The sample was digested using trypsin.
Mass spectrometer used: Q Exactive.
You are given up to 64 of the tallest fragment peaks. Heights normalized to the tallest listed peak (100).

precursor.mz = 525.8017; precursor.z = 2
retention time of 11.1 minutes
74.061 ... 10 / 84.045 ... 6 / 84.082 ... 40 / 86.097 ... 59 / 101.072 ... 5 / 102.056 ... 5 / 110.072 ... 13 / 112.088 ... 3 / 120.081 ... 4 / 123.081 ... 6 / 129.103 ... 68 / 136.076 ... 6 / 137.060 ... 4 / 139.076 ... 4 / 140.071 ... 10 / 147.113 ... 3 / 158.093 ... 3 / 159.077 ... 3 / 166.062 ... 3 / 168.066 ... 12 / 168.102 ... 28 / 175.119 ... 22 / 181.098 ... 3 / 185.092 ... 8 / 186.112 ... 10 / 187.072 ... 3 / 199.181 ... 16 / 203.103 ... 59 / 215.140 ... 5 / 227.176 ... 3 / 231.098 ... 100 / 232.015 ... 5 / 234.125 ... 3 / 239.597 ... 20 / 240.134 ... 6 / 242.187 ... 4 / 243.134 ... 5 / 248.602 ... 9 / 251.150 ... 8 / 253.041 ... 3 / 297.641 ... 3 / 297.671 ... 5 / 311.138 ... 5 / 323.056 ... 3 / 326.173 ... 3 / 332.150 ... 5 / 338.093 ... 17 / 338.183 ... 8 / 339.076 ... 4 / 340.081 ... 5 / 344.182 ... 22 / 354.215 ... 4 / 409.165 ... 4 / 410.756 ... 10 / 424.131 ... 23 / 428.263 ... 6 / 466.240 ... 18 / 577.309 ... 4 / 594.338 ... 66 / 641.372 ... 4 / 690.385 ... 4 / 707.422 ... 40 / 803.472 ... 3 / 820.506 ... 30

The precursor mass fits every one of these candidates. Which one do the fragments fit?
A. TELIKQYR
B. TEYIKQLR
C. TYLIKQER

A
In terms of matched b and y ions, the counts are 11 for A, 4 for B and 1 for C.

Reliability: 0.99
Assignments: 175.119 y1; 338.183 y2; 466.240 y3; 594.338 y4; 297.671 y4²⁺; 707.422 y5; 354.215 y5²⁺; 820.506 y6; 410.756 y6²⁺; 231.098 b2; 344.182 b3; 158.093 y1-NH3; 577.309 y4-NH3; 803.472 y6-NH3; 326.173 b3-H2O; 74.061 a1; 203.103 a2; 199.181 int(LI-CO); 215.140 int(EL-CO); 227.176 int(LI); 242.187 int(IK); 243.134 int(EL); 84.045 imm(E-H2O); 84.082 imm(K-NH3); 86.097 imm(L/I); 101.072 imm(Q); 102.056 imm(E); 112.088 imm(R-NH3); 136.076 imm(Y)